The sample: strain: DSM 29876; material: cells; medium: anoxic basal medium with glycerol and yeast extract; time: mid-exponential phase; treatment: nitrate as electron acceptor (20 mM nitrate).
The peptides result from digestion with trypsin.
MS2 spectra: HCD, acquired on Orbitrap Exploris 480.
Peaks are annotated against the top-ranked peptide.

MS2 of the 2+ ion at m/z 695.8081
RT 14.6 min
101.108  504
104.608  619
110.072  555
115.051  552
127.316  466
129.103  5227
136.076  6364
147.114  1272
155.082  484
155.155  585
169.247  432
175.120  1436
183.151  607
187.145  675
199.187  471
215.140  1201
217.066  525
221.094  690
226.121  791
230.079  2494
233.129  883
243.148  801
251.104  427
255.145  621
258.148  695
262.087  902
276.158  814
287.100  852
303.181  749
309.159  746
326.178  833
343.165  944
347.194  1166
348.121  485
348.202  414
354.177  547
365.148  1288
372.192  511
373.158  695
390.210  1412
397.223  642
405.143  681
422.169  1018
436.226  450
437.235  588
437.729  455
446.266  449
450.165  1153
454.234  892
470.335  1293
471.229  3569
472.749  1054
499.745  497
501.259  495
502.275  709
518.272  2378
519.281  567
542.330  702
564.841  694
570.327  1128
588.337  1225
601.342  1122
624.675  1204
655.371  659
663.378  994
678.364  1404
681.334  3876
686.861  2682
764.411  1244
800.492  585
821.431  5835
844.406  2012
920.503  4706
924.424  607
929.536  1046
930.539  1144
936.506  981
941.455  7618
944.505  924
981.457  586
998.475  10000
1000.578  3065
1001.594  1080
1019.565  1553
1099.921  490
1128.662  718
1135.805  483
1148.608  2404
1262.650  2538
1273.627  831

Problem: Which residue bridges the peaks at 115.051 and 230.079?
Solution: The residue matching the gap of 115.028 is aspartate (D), residue mass 115.027.

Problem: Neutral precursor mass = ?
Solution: With 1.00728 as the proton mass, (m/z − 1.00728) × 2 = 1389.602 Da.

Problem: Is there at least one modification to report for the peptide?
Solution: None.

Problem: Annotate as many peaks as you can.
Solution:
| m/z | ion |
|---|---|
| 175.120 | y1 |
| 303.181 | y2 |
| 390.210 | y3 |
| 518.272 | y4 |
| 681.334 | y5 |
| 844.406 | y6 |
| 941.455 | y7 |
| 471.229 | y7(2+) |
| 998.475 | y8 |
| 499.745 | y8(2+) |
| 115.051 | b2 |
| 230.079 | b3 |
| 450.165 | b5 |
| 924.424 | y7-NH3 |
| 981.457 | y8-NH3 |
| 422.169 | a5 |
| 136.076 | Imm-Y |

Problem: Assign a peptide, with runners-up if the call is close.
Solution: GGDYGPYYQSQR (prob. 0.99)
Another precursor seems to contribute: KNEVVGYVAQAGR [z=2] - b2 243.148, b3 372.192, y5 502.275, b5 570.327, y6 601.342, y7 764.411, y8 821.431, y9 920.503, y10 1019.565, y11 1148.608, y12 1262.650